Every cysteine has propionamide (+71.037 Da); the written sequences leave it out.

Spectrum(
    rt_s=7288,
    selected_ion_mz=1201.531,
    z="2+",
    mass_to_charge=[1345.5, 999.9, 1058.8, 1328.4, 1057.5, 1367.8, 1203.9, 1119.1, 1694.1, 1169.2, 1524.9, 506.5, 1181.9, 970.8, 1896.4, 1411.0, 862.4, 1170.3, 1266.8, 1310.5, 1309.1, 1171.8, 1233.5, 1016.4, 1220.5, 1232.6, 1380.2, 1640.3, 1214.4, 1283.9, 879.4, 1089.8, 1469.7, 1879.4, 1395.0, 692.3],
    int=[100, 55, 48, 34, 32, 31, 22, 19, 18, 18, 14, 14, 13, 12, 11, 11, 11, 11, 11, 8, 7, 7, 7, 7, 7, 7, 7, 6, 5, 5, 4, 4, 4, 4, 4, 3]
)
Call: DTGMNEDDLQLISDYWETTR
Estimated probability: 0.90
Mods: none
Monoisotopic mass: 2401.0380 Da
Explained intensity: 49%
Cleavages seen: 7 of 19
Protein's organism: Eubacterium maltosivorans
Peaks accounted for: y4 506.5; y5 692.3; y16++ 999.9; y8 1057.5; b10 1119.1; b11-H2O 1214.4; b11 1232.6; b12-NH3 1328.4; b12 1345.5; y12 1524.9

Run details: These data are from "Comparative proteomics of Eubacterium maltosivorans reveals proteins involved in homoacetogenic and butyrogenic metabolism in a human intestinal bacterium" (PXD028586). The sample was taken from Eubacterium maltosivorans. Sample conditions: material: cells; time: late exponential phase. The digesting enzyme was trypsin. The instrument was LTQ Orbitrap, and the fragmentation method was CID. Expect fragment mass errors of up to 0.5 m/z.